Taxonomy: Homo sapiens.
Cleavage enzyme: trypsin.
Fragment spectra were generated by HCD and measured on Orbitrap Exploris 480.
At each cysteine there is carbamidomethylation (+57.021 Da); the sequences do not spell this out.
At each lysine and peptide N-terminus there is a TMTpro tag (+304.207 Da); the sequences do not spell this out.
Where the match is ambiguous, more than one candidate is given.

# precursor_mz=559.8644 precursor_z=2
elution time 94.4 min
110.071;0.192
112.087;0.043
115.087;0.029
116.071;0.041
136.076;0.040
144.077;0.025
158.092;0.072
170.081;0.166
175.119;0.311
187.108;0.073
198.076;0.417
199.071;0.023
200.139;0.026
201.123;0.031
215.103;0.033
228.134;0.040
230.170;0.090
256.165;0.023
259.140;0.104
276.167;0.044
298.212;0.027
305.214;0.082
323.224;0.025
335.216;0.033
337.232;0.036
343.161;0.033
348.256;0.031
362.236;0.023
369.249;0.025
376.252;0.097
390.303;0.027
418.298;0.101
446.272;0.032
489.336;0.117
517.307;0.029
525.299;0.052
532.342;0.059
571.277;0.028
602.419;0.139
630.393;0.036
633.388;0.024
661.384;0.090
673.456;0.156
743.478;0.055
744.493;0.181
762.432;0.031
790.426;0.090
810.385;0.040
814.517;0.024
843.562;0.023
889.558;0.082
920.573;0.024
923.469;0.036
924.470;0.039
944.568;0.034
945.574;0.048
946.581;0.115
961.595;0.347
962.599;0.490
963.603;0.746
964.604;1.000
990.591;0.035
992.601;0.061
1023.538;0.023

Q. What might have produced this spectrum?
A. ALLAAVTR
Assignment confidence: 99%

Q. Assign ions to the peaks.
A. {"175.119": "y1", "744.493": "b5", "673.456": "b4", "602.419": "b3", "489.336": "b2", "259.140": "y2-NH3", "376.252": "b1", "305.214": "cleaved tag", "158.092": "y1-NH3", "743.478": "y7", "276.167": "y2", "112.087": "R-NH3 immonium", "630.393": "y6", "446.272": "y4", "348.256": "a1", "517.307": "y5", "298.212": "LLA internal", "369.249": "LLAA internal", "843.562": "b6", "256.165": "LAA internal"}

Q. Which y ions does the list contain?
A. y1, y2, y4, y5, y6 and y7.

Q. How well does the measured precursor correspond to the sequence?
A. By calculation the m/z is 559.8645, which means an error of -0.1 ppm.

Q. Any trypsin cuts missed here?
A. It has none.